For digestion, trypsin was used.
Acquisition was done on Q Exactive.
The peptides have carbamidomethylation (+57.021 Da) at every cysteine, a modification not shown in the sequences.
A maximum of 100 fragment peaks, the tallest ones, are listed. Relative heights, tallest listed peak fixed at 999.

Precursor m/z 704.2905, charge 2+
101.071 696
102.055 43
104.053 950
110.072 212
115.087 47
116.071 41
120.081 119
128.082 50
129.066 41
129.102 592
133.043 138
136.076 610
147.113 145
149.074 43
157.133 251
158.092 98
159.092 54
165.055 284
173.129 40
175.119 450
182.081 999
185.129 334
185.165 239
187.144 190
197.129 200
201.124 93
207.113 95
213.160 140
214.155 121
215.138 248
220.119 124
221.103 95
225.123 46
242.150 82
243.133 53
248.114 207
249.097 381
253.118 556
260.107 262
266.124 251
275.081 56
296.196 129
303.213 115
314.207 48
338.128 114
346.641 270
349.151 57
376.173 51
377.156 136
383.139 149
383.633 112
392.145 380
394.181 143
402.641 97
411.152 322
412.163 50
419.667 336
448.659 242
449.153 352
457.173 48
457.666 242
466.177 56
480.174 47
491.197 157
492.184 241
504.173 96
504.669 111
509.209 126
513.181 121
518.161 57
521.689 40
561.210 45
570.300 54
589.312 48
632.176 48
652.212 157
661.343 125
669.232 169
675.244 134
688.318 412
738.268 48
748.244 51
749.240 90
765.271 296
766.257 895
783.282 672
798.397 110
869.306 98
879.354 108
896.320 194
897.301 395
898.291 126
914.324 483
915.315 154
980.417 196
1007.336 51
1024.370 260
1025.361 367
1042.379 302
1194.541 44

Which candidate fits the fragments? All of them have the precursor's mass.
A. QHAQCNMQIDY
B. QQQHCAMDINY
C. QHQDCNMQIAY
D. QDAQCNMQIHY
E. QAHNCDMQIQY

Result: C, QHQDCNMQIAY. b and y ions with a match: 2 for A, 2 for B, 11 for C, 1 for D and 1 for E.

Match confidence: firm, 99%
Fragment annotation: a1 101.07, Imm-M 104.05, Imm-H 110.07, Imm-C(cam) 133.04, Imm-Y 136.08, internal IA-CO 157.13, y1 182.08, internal IA 185.13, internal QI-CO 214.16, internal QI 242.15, b2-H2O 248.11, b2-NH3 249.10, y2 253.12, internal MQ 260.11, b2 266.12, internal CN 275.08, b3-H2O 376.17, b3-NH3 377.16, b6-H2O++ 383.14, b6-NH3++ 383.63, b6++ 392.15, b3 394.18, b7-H2O++ 448.66, b7-NH3++ 449.15, b7++ 457.67, b4-H2O 491.20, b4-NH3 492.18, b4 509.21, b8-NH3++ 513.18, internal QDCN 518.16, b8++ 521.69, b5-NH3 652.21, b6-H2O 765.27, b6-NH3 766.26, b6 783.28, b7-H2O 896.32, b7-NH3 897.30, b7 914.32, b8-H2O 1024.37, b8-NH3 1025.36, b8 1042.38